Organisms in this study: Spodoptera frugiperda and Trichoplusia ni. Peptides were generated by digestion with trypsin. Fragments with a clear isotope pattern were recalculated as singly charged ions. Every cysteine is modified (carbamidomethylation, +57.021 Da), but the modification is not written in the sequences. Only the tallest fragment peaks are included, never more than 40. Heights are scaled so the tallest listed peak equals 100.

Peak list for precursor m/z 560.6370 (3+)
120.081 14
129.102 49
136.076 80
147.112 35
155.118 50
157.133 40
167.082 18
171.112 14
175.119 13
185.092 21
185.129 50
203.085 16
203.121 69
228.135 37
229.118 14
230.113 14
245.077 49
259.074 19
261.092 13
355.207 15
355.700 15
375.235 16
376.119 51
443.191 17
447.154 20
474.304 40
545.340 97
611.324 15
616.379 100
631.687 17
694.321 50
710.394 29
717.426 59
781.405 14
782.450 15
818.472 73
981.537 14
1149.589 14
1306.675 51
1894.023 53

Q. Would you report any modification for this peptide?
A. Negative.

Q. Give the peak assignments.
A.
616.379,y6
545.340,y5
136.076,imm(Y)
818.472,y8
717.426,y7
185.129,b2
157.133,a2
474.304,y4
375.235,y3
1149.589,y11-H2O
230.113,ASA internal
171.112,AV internal
981.537,y9
175.119,y1

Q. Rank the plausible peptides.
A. LASAAVDAYTTAAVLSR 99%

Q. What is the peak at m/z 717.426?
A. m/z 717.426 is due to y7, that is, the last 7 residues (TAAVLSR), charge 1+.

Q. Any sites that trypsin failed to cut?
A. No missed sites.

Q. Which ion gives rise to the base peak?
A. m/z 616.379 represents y6, namely the last 6 residues (AAVLSR), charge 1+.